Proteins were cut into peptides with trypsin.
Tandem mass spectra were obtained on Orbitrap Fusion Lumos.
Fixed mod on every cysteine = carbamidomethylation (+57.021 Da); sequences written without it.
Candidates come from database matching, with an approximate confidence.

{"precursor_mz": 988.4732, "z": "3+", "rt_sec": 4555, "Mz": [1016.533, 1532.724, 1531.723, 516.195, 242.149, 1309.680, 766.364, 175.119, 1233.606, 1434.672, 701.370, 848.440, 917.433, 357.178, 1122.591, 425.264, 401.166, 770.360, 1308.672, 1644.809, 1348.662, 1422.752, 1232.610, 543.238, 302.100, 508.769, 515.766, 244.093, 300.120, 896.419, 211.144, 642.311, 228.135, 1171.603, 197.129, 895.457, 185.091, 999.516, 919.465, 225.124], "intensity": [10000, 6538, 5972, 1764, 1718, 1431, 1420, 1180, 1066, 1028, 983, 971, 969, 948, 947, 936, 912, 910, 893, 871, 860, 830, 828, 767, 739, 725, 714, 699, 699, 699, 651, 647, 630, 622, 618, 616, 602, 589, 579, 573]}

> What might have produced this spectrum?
{"LQDADVQFLASMLPSDTDPAFFEHLR": 0.90}

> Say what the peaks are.
mz,ion
175.12,y1
425.26,y3
701.37,y5
848.44,y6
919.47,y7
1016.53,y8
508.77,y8++
1232.61,y10
1434.67,y12
1531.72,y13
766.36,y13++
1644.81,y14
242.15,b2
357.18,b3
543.24,b5
642.31,b6
770.36,b7
917.43,b8
999.52,y8-NH3
225.12,b2-NH3
185.09,internal PS
211.14,internal LP
228.14,internal VQ
244.09,internal QD
300.12,internal PSD
302.10,internal DAD
401.17,internal DADV
516.20,internal PSDTD
1233.61,y10 13C
1532.72,y13 13C

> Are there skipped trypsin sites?
None.

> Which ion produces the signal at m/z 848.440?
m/z 848.440 is y6: the last 6 residues (FFEHLR), charge 1+.

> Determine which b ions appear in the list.
b2, b3, b5, b6, b7 and b8.

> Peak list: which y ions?
y1, y3, y5, y6, y7, y8, y10, y12, y13 and y14.